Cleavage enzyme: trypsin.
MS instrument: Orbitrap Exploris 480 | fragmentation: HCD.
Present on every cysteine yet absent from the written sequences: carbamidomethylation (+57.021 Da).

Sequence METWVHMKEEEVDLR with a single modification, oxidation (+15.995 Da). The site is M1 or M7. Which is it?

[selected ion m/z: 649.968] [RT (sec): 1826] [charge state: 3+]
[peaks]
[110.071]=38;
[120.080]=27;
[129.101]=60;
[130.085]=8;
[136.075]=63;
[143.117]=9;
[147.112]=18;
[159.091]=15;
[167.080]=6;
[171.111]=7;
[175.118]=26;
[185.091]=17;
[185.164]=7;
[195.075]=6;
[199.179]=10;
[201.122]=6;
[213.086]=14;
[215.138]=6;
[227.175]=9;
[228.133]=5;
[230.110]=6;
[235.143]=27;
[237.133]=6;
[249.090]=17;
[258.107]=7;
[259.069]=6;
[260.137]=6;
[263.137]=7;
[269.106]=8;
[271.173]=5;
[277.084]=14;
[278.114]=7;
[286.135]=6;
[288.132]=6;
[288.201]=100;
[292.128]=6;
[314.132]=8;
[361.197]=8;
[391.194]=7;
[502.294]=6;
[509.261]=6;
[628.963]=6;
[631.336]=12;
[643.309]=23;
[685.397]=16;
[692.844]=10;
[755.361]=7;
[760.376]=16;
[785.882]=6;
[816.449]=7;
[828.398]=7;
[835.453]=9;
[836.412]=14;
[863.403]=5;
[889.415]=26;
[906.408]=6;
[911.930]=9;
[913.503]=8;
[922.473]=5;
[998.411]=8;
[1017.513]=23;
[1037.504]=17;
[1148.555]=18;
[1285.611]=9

Checked against b2 at 277.084, y10²⁺ at 643.309 and y9 at 1148.555: M1 fits, no fit for M7. The site turns out to be M1: M(ox)ETWVHMKEEEVDLR.

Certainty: very strong
Annotation: 175.118 is y1, 288.201 is y2, 502.294 is y4, 631.336 is y5, 760.376 is y6, 889.415 is y7, 1017.513 is y8, 509.261 is y8²⁺, 1148.555 is y9, 1285.611 is y10, 643.309 is y10²⁺, 692.844 is y11²⁺, 785.882 is y12²⁺, 836.412 is y13²⁺, 277.084 is b2, 271.173 is y2-NH3, 213.086 is b2-CH4SO, 314.132 is b3-CH4SO, 249.090 is a2, 237.133 is int VH, 260.137 is int TW-CO, 269.106 is int HM, 288.132 is int TW, 110.071 is immonium H, 159.091 is immonium W